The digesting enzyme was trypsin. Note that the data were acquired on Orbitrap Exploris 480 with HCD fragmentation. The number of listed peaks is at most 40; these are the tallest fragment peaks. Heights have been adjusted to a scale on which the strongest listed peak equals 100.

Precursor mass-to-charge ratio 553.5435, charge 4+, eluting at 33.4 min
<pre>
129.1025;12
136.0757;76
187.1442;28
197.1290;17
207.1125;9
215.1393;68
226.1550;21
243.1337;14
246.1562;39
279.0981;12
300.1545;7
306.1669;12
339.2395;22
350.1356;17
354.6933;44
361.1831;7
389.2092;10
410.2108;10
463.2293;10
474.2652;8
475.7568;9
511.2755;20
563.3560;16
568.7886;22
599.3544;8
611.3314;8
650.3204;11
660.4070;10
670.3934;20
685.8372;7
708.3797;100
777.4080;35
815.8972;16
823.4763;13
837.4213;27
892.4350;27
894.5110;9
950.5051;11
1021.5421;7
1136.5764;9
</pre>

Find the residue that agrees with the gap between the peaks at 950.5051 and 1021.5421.
The residue mass of alanine (A) is 71.0371, which matches the gap of 71.0370.

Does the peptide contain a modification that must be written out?
No, none.

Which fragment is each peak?
ion	m/z
y(6)	708.38
imm. Y	136.08
a(2)	215.14
y(6)(2+)	354.69
y(2)	246.16
y(7)	837.42
y(10)(2+)	568.79
int LPK	339.24
int PK	226.16
int PKLPYA	670.39
y(9)(2+)	511.28
int AYD	350.14
b(5)-H2O	563.36
y(14)(2+)	815.90
b(2)	243.13
b(7)-H2O	823.48
y(5)(2+)	306.17
int YD	279.10
y(11)(2+)	650.32
y(8)	950.51
y(7)-H2O(2+)	410.21
b(6)-H2O	660.41
int PHID	463.23
y(8)(2+)	475.76
b(8)-H2O	894.51
y(10)	1136.58
y(5)	611.33
int PKLPY	599.35
y(4)	474.27
y(9)	1021.54
int DAL	300.15
y(3)	361.18
y(12)(2+)	685.84

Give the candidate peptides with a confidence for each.
ELPKLPYAYDALEPHIDAR - confident